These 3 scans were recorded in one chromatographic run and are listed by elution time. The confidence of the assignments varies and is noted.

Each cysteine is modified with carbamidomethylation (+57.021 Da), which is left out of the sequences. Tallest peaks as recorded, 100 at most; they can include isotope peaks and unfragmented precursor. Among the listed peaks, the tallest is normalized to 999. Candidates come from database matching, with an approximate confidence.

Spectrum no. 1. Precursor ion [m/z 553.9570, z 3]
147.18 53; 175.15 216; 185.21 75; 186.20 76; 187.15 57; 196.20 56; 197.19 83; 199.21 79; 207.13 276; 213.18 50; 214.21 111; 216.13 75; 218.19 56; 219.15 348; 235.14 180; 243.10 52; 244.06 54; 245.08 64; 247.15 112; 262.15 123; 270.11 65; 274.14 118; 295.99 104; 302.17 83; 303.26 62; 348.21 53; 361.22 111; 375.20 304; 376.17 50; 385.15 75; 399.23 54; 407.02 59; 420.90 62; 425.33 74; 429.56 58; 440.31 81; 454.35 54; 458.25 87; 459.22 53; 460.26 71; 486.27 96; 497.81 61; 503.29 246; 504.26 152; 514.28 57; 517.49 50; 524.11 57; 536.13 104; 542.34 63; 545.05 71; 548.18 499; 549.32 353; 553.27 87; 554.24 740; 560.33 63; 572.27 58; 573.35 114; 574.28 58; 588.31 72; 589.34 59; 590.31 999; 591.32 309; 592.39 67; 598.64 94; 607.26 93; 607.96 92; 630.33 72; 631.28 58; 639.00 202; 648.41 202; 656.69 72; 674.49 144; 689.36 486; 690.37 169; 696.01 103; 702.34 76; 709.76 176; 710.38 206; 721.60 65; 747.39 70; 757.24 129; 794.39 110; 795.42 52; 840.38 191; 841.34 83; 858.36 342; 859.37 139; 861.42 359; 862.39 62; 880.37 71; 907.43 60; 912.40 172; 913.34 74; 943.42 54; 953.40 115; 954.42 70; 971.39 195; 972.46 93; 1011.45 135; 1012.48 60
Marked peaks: y1 175.15 | y2-NH3 245.08 | y2 262.15 | b2 270.11 | y3 375.20 | y3 iso1 376.17 | b3 385.15 | b8²⁺ or y4-NH3 486.27 | y4 503.29 | b4 514.28 | precursor-H2O³⁺ 548.18 | y5-H2O 572.27 | y5 590.31 | y5 iso1 591.32 | y6 689.36 | y6 iso1 690.37 | y12²⁺ 696.01 | b6 757.24 | b7-H2O 840.38 | b7-H2O iso1 841.34 | b7 858.36 | b7 iso1 859.37 | b8-H2O 953.40 | b8 971.39 | b8 iso1 972.46
Putative peptide: (fo)-QLDEKDTLVSQLSR (90%)
Mass error: +1.0 ppm; Cleavages seen: 11 of 13

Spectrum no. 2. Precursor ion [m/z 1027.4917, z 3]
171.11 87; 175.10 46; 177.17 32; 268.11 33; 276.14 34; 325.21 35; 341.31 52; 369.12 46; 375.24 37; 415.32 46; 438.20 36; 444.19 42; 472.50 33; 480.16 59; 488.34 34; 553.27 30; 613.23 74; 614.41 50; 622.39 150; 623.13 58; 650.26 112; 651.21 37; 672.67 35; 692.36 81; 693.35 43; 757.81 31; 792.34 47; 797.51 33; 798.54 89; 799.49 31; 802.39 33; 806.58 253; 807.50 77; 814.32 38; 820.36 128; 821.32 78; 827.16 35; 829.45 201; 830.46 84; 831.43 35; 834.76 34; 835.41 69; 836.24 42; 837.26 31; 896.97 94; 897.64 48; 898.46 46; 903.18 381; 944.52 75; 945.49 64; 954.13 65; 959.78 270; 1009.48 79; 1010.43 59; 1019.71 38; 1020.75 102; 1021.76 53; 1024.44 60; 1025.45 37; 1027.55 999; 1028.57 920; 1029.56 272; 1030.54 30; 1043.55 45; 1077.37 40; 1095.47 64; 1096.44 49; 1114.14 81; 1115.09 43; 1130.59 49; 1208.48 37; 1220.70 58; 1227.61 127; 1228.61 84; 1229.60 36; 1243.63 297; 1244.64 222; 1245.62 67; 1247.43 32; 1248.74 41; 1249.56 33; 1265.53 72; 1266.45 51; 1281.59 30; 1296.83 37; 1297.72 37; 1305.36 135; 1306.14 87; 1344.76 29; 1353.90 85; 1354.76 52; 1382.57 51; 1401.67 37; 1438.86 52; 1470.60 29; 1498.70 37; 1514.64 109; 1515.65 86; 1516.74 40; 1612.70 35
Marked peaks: y1 175.10 | a2 177.17 | y2 276.14 | y4 488.34 | y11²⁺ 622.39 | y6 692.36 | y6 iso1 693.35 | y15²⁺ 806.58 | y7 829.45 | y7 iso1 830.46 | y16²⁺ 835.41 | y27³⁺ 903.18 | y8 944.52 | y29³⁺ 959.78 | b22²⁺ 1019.71 | b11 1024.44 | y9 1043.55 | y22²⁺ 1114.14 | y10 1130.59 | y11 1243.63 | y11 iso1 1244.64 | y25²⁺ 1248.74 | b14 1265.53 | b14 iso1 1266.45 | y26²⁺ 1305.36 | y27²⁺ or b28²⁺ 1353.90 | y28²⁺ 1382.57 | y13 1401.67 | y29²⁺ 1438.86 | y14 1514.64 | y14 iso1 1515.65
Putative peptide: GFP(ox)GPP(ox)GPDGLPGSM(ox)GPP(ox)GTP(ox)SVDHGFLVTR (40%); alternatively GFP(ox)GPPGP(ox)DGLP(ox)GSMGPP(ox)GTP(ox)SVDHGFLVTR (15%); alternatively GFPGPP(ox)GP(ox)DGLPGSM(ox)GPP(ox)GTP(ox)SVDHGFLVTR (5%); alternatively none of these (40%)

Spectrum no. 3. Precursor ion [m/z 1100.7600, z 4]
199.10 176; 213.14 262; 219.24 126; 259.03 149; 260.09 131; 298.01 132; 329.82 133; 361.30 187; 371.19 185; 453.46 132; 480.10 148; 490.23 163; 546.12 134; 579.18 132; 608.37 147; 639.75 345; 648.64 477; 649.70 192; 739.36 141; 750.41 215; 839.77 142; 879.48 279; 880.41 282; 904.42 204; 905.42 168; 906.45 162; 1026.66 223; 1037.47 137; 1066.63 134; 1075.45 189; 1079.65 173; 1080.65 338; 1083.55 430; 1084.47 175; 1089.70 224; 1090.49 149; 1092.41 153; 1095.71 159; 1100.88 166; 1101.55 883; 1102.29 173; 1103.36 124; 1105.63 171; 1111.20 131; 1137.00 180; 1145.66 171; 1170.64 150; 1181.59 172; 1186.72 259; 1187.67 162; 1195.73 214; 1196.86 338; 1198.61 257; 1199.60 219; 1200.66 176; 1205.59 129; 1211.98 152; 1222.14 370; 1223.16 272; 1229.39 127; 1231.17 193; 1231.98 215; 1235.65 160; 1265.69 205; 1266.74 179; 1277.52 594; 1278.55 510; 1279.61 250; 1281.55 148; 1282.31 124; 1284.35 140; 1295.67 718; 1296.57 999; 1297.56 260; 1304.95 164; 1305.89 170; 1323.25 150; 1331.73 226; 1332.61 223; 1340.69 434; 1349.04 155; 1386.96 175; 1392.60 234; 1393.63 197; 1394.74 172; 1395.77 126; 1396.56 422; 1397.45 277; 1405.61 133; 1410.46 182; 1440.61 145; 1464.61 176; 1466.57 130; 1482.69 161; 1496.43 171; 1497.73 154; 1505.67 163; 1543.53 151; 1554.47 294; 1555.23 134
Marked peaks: no ion series assigned
Putative peptide: unassigned

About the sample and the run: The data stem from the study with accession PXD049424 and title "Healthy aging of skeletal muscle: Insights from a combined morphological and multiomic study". Source species: Homo sapiens. Label-free proteomic profiling of healthy human skeletal muscle biopsies from two groups, to describe molecular differences in muscle under physiological conditions. The proteomes of the two groups were compared as part of a combined morphological, transcriptomic and proteomic study. Digestion: trypsin. Setup: Orbitrap Fusion Lumos, HCD. The fragment scans are low resolution (about ±0.5 m/z).